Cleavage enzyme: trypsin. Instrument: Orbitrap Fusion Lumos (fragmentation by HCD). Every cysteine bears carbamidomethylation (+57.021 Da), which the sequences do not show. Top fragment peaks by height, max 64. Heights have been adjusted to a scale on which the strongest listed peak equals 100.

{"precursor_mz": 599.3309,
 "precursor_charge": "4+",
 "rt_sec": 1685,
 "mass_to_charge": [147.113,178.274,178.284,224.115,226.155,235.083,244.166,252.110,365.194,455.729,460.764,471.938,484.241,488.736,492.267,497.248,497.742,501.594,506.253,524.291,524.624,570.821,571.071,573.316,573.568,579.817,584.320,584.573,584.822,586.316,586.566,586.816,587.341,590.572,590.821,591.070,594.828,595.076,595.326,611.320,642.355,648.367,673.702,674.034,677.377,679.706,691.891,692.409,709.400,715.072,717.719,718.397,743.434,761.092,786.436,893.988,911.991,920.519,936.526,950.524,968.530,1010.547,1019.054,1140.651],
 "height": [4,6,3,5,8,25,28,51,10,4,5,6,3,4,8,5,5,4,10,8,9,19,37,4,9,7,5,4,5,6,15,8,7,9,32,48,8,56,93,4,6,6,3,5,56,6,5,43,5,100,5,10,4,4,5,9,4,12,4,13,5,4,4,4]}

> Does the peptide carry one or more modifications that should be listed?
No, nothing to report.

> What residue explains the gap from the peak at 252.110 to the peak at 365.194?
Observed difference: 113.084. Matching residue: leucine or isoleucine (L/I). Residue mass: 113.084.

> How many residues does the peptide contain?
The peptide has 22 residues.

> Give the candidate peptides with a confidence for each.
NHISSRNTTPLPRPPPGLTNPK 99%

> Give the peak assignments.
147.113 [y1 +K]; 244.166 [y2 +P]; 920.519 [y9]; 460.764 [y9^2]; 587.341 [y11^2 +PR]; 692.409 [y13^2 +PL]; 648.367 [y18^3]; 677.377 [y19^3 +S]; 715.072 [y20^3 +I]; 570.821 [y21^4 +H]; 252.110 [b2 +NH]; 365.194 [b3 +I]; 455.729 [b8^2]; 506.253 [b9^2 +T]; 611.320 [b11^2 +PL]; 492.267 [b13^3 +PR]; 524.624 [b14^3 +P]; 911.991 [b17^2 +PPG]; 968.530 [b18^2 +L]; 1019.054 [b19^2 +T]; 679.706 [b19^3]; 717.719 [b20^3 +N]; 226.155 [y2-H2O]; 235.083 [b2-NH3]; 497.248 [b9-H2O^2]; 497.742 [b9-NH3^2]; 1010.547 [b19-NH3^2]; 224.115 [a2]; 594.828 [p-H2O^4]; 595.076 [p-NH3^4]; 571.071 [y21^4+i]; 595.326 [p-NH3^4+i]